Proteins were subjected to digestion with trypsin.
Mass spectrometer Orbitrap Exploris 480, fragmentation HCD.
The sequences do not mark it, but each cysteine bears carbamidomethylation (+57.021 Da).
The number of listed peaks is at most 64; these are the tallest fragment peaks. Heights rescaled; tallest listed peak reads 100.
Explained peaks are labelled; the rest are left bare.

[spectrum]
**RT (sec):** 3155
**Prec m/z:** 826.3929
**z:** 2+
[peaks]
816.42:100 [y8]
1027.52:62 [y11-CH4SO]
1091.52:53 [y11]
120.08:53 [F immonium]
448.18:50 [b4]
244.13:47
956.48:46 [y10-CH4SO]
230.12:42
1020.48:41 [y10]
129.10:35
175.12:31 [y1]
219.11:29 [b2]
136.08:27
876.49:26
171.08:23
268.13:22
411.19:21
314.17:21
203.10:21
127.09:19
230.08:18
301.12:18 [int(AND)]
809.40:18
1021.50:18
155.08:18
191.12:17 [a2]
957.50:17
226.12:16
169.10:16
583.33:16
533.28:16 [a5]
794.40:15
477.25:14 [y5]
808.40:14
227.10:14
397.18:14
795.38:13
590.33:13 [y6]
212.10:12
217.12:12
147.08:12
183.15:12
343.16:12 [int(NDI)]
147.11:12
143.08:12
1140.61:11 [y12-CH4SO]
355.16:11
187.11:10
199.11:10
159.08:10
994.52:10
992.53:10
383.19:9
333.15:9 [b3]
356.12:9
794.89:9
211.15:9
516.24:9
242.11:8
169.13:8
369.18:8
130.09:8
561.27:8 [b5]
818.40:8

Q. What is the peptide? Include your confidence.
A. FANDIAGM[Oxidation]PELGSTGR - 0.99

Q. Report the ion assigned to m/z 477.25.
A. The annotation at m/z 477.25 is y5, which stands for the last 5 residues (GSTGR), charge 1+.

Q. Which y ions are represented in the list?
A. y1, y5, y6, y8, y10 and y11.

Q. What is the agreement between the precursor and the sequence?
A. The calculated value is m/z 826.3909, and the resulting error is +2.5 ppm.